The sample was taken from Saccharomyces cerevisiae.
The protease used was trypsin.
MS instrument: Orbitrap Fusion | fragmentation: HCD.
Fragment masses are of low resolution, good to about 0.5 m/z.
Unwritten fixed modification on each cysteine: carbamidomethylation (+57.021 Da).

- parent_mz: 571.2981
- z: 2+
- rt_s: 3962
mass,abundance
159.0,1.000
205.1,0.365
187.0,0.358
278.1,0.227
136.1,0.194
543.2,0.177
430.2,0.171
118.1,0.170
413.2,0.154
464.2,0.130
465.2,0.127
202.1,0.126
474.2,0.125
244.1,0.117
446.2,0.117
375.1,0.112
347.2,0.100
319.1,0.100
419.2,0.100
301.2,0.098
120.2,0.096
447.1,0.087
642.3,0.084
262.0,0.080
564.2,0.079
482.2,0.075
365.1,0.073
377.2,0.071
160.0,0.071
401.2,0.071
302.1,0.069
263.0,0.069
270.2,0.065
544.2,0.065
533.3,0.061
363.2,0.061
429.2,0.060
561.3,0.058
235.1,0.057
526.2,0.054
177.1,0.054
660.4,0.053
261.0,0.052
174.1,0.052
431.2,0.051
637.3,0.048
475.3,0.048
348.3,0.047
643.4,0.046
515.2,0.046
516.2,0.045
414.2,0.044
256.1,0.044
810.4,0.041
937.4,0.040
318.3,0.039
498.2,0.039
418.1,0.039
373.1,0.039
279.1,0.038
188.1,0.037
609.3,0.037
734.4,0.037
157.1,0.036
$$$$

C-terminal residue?
Valine (V).

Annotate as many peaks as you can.
y1+: 118.1
y2+: 205.1
y3+: 319.1
y4+: 482.2
b2+: 187.0
b3+: 244.1
b6+: 561.3
b7+: 660.4
y3-H2O+: 301.2
y4-H2O+: 464.2
y5-NH3+: 564.2
y7-NH3+: 734.4
b4-H2O+: 373.1
b5-H2O+: 430.2
b6-H2O+: 543.2
b7-H2O+: 642.3
a2+: 159.0
a4+: 363.2
a6+: 533.3
imm(F): 120.2
imm(Y): 136.1
b5-H2O+ isotope: 431.2
b6-H2O+ isotope: 544.2
b7-H2O+ isotope: 643.4

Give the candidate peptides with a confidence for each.
SVGFGLVYNSV, confident

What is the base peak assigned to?
You are looking at a2+ at m/z 159.0, which corresponds to the first 2 residues (SV), charge 1+, minus CO.